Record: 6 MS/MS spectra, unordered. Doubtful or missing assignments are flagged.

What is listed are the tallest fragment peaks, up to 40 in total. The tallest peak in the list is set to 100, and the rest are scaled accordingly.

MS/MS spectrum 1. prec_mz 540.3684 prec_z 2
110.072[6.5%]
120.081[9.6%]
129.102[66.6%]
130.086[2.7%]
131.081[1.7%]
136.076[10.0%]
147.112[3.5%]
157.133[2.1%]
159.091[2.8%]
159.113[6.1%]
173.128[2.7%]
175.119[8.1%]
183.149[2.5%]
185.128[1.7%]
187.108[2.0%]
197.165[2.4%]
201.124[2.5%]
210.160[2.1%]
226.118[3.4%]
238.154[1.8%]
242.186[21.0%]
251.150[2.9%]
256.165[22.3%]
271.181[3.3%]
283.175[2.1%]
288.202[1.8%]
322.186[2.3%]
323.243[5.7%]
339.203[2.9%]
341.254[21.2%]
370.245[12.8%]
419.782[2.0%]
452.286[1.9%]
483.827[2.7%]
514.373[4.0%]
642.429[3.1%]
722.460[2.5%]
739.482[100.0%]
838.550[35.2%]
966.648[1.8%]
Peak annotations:
| m/z | ion |
|---|---|
| 175.119 | y1+ |
| 288.202 | y2+ |
| 514.373 | y4+ |
| 642.429 | y5+ |
| 739.482 | y6+ |
| 370.245 | y6++ |
| 838.550 | y7+ |
| 419.782 | y7++ |
| 966.648 | y8+ |
| 483.827 | y8++ |
| 242.186 | b2+ |
| 341.254 | b3+ |
| 722.460 | y6-NH3+ |
| 323.243 | b3-H2O+ |
| 226.118 | int. PQ |
| 339.203 | int. PQL |
| 452.286 | int. PQLI |
Peptide matches:
1. IKVPQLILR, probability 99%
Monoisotopic mass: 1078.7226 Da
Bond coverage: 7 of 8
Taxon: Mus musculus
Cleavage: one end was not made by the enzyme
Residues whose order the peaks leave open: none

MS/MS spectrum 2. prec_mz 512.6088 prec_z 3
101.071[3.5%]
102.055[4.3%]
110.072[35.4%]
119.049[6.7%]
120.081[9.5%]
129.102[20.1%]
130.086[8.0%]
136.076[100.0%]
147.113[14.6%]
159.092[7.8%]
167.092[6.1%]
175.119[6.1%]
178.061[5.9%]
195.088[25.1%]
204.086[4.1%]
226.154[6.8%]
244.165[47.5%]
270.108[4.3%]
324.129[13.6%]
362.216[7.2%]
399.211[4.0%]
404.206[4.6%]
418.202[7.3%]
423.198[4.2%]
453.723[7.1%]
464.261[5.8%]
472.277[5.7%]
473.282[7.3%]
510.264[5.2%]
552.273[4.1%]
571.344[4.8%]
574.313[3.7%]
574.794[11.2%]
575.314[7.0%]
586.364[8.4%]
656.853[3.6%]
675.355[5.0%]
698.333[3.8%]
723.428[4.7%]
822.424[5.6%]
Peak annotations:
| m/z | ion |
|---|---|
| 147.113 | y1+ |
| 698.333 | b5+ |
| 418.202 | b6++ |
| 453.723 | b7++ |
| 510.264 | b8++ |
| 574.794 | b9++ |
| 129.102 | y1-H2O+ |
| 130.086 | y1-NH3+ |
| 167.092 | a1+ |
| 101.071 | imm(Q) |
| 102.055 | imm(E) |
| 110.072 | imm(H) |
| 120.081 | imm(F) |
| 159.092 | imm(W) |
Peptide matches:
1. H[Carbamidomethyl]WLFGHALEIQK, probability 50%
2. [Carbamidomethyl]-HWLFGHALEIQK, probability 40%
The peaks do not settle the modification site.
Taxon: Mus musculus

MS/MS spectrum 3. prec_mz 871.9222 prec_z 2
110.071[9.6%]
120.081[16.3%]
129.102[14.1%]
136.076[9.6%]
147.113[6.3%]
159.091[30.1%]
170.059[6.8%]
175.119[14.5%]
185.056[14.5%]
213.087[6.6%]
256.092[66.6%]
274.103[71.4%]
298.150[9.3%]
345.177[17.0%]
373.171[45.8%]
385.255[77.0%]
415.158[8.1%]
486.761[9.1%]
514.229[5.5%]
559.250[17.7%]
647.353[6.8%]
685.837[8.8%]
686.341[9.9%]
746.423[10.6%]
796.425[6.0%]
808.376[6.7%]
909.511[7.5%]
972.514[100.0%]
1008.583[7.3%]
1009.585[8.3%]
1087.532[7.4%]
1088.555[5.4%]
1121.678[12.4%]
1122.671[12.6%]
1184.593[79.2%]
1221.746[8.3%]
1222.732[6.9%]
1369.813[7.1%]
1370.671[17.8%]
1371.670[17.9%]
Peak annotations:
| m/z | ion |
|---|---|
| 175.119 | y1+ |
| 385.255 | y3+ |
| 647.353 | y5+ |
| 746.423 | y6+ |
| 972.514 | y8+ |
| 486.761 | y8++ |
| 1087.532 | y9+ |
| 1184.593 | y10+ |
| 1370.671 | y11+ |
| 685.837 | y11++ |
| 274.103 | b3+ |
| 373.171 | b4+ |
| 559.250 | b5+ |
| 185.056 | b2-H2O+ |
| 256.092 | b3-H2O+ |
| 345.177 | a4+ |
| 213.087 | int. PD |
| 120.081 | imm(F) |
| 159.091 | imm(W) |
| 686.341 | y11++ M+1 |
| 1371.670 | y11+ M+1 |
Peptide matches:
1. N[Deamidated]SAVWPDPEVFDPLR, probability 98%
Monoisotopic mass: 1741.8312 Da
Bond coverage: 9 of 14
Taxon: Mus musculus
Residues whose order the peaks leave open: N1-A3, P8-E9, F11-D12, P13-L14

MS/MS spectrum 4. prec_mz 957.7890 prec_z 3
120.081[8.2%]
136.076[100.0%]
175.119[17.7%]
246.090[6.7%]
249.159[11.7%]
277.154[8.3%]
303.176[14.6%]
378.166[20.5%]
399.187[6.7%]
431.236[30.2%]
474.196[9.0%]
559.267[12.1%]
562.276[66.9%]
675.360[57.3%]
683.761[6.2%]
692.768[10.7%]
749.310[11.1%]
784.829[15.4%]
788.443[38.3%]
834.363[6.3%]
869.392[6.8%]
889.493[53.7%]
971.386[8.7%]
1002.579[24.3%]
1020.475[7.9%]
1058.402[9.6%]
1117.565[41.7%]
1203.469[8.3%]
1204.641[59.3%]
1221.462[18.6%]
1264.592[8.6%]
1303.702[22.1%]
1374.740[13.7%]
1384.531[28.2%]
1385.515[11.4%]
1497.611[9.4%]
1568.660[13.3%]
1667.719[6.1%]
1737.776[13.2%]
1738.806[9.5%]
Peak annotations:
| m/z | ion |
|---|---|
| 175.119 | y1+ |
| 303.176 | y2+ |
| 431.236 | y3+ |
| 562.276 | y4+ |
| 675.360 | y5+ |
| 788.443 | y6+ |
| 889.493 | y7+ |
| 1002.579 | y8+ |
| 1204.641 | y10+ |
| 1303.702 | y11+ |
| 1374.740 | y12+ |
| 1058.402 | b11+ |
| 1221.462 | b12+ |
| 1384.531 | b13+ |
| 692.768 | b13++ |
| 1497.611 | b14+ |
| 749.310 | b14++ |
| 1568.660 | b15+ |
| 784.829 | b15++ |
| 1667.719 | b16+ |
| 834.363 | b16++ |
| 683.761 | b13-H2O++ |
| 249.159 | int. YL-CO |
| 277.154 | int. YL |
| 136.076 | imm(Y) |
Peptide matches:
1. GDSGLSHSDN[Deamidated]SYYLAVSDLTLLMQQR, probability 85%
2. other, probability 15%
Monoisotopic mass: 2870.3393 Da
Bond coverage: 14 of 25
Taxon: Mus musculus
Residues whose order the peaks leave open: G1-S11, S17-D18

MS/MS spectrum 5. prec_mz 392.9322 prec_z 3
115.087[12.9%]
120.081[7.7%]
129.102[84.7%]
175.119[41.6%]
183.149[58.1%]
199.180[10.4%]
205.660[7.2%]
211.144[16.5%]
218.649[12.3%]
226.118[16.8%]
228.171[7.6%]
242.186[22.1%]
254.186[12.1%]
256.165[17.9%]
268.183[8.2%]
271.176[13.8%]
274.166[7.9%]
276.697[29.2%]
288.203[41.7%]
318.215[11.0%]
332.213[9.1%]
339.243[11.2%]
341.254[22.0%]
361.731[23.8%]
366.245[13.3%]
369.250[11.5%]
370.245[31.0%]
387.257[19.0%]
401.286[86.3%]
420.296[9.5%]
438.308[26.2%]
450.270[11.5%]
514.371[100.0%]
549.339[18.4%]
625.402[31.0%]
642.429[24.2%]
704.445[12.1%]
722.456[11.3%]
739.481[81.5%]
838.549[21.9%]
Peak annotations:
| m/z | ion |
|---|---|
| 175.119 | y1+ |
| 288.203 | y2+ |
| 401.286 | y3+ |
| 514.371 | y4+ |
| 642.429 | y5+ |
| 739.481 | y6+ |
| 370.245 | y6++ |
| 838.549 | y7+ |
| 211.144 | b2+ |
| 438.308 | b4+ |
| 268.183 | b5++ |
| 332.213 | b6++ |
| 271.176 | y2-NH3+ |
| 625.402 | y5-NH3+ |
| 722.456 | y6-NH3+ |
| 361.731 | y6-NH3++ |
| 420.296 | b4-H2O+ |
| 183.149 | a2+ |
| 387.257 | parent-NH3+++ |
| 226.118 | int. PQ |
| 228.171 | int. KV |
| 242.186 | int. IK |
| 341.254 | int. IKV |
Peptide matches:
1. PIKVPQLILR, probability 99%
Monoisotopic mass: 1175.7754 Da
Bond coverage: 8 of 9
Taxon: Mus musculus
Cleavage: one end was not made by the enzyme
Residues whose order the peaks leave open: P1-I2

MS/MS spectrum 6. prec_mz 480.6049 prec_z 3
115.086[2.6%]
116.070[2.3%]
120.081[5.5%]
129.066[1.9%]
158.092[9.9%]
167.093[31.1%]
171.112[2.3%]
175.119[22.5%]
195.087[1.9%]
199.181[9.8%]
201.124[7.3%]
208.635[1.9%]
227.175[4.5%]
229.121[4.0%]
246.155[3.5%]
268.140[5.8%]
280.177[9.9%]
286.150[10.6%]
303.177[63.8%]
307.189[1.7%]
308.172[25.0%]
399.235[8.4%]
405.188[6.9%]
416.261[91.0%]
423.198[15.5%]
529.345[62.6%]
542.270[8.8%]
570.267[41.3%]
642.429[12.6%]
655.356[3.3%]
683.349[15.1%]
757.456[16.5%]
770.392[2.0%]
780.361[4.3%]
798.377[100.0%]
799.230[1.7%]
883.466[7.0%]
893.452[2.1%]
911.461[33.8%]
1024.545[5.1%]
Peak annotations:
| m/z | ion |
|---|---|
| 175.119 | y1+ |
| 246.155 | y2+ |
| 303.177 | y3+ |
| 416.261 | y4+ |
| 208.635 | y4++ |
| 529.345 | y5+ |
| 642.429 | y6+ |
| 757.456 | y7+ |
| 308.172 | b2+ |
| 423.198 | b3+ |
| 570.267 | b4+ |
| 683.349 | b5+ |
| 798.377 | b6+ |
| 911.461 | b7+ |
| 1024.545 | b8+ |
| 158.092 | y1-NH3+ |
| 286.150 | y3-NH3+ |
| 399.235 | y4-NH3+ |
| 405.188 | b3-H2O+ |
| 780.361 | b6-H2O+ |
| 893.452 | b7-H2O+ |
| 167.093 | a1+ |
| 280.177 | a2+ |
| 542.270 | a4+ |
| 655.356 | a5+ |
| 883.466 | a7+ |
| 129.066 | int. GA |
| 171.112 | int. LG |
| 199.181 | int. IL-CO |
| 227.175 | int. IL |
| 120.081 | imm(F) |
Peptide matches:
1. H[Carbamidomethyl]LDFLDILLGAR, probability 65%
2. [Carbamidomethyl]-HLDFLDILLGAR, probability 25%
The peaks do not settle the modification site.
Taxon: Mus musculus

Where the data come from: In terms of species, the sample is from Mus musculus. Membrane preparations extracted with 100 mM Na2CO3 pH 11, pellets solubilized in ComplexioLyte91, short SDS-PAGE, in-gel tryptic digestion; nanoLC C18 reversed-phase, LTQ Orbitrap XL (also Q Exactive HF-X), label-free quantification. Sample details: genotype: wild type; material: kidney; extract: integral membrane fraction (carbonate-extracted); time: adult. The sample was digested using trypsin.